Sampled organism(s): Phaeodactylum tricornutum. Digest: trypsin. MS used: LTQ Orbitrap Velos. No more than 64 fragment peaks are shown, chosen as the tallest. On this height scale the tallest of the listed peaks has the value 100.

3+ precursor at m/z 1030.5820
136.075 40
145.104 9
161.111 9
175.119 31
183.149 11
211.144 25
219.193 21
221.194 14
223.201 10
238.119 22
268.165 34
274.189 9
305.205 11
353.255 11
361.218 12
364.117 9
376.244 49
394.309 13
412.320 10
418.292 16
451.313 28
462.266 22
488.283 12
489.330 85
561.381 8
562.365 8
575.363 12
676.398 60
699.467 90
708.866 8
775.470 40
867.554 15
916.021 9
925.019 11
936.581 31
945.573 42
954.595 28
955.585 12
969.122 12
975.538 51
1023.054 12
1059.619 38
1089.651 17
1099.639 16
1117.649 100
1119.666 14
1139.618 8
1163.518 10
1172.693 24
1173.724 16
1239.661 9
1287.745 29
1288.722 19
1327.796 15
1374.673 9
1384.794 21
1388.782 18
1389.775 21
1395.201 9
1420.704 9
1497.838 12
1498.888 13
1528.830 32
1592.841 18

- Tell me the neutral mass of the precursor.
  3088.724 Da, found by subtracting 1.00728 from the m/z and multiplying the difference by 3.

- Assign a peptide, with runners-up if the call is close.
  1. [iTRAQ8plex]-ALPLPASYPLGIGM[Oxidation]TDLNGLVTITSVR | 0.99

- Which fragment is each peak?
  1117.649 = b8 | 699.467 = b4 | 489.330 = b2 | 676.398 = y6 | 376.244 = b1 | 945.573 = y9 | 775.470 = y7 | 136.075 = Y immonium | 1059.619 = y10 | 268.165 = internal PLG | 1528.830 = y15-CH4SO | 936.581 = b7-H2O | 175.119 = y1 | 1287.745 = y12 | 954.595 = b7 | 211.144 = internal LP | 1172.693 = y11 | 462.266 = y4 | 1389.775 = y13 iso1 | 1384.794 = b11 | 1388.782 = y13 | 1592.841 = y15 | 1099.639 = b8-H2O | 867.554 = b6 | 1327.796 = b10 | 361.218 = y3 | 183.149 = internal LP-CO | 274.189 = y2 | 364.117 = internal M[Oxidation]TD

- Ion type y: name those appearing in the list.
  y1, y2, y3, y4, y6, y7, y9, y10, y11, y12, y13 and y15.